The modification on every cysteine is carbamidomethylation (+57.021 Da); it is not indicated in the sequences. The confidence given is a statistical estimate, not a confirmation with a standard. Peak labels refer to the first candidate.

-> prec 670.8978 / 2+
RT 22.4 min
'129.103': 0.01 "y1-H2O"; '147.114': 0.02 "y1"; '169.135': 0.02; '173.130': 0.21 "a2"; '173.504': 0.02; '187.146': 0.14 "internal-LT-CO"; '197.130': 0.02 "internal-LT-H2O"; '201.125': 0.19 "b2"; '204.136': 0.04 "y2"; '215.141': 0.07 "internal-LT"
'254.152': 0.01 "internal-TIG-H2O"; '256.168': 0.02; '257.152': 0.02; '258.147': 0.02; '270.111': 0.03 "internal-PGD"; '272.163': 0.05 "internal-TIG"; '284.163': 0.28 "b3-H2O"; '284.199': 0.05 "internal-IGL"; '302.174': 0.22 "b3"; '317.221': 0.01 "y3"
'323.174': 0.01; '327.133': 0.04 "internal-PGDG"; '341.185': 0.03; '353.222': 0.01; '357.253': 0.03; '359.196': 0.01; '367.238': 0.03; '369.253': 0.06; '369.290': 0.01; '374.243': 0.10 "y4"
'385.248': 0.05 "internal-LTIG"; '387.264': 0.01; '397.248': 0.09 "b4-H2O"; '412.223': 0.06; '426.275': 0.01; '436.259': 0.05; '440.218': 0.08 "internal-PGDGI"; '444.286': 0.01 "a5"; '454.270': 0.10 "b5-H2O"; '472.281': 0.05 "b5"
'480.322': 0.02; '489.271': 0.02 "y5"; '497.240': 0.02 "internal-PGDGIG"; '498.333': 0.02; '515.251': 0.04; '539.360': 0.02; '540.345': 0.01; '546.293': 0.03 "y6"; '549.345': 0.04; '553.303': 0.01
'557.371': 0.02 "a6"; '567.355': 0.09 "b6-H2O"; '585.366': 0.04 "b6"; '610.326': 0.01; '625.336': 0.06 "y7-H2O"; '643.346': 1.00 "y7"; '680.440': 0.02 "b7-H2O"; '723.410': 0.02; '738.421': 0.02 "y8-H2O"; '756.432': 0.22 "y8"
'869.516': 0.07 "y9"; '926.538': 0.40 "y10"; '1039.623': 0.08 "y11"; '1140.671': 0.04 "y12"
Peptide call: SLTIGLIPGDGIGK
Probability: 0.99
Monoisotopic mass: 1339.7711 Da | Explained intensity: 86% | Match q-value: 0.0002 | Stretches of unproven order: S1-L2

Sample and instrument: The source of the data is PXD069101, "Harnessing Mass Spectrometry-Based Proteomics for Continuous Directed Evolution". Origin (species): Saccharomyces cerevisiae. Protease for the digest: trypsin. These are HCD spectra.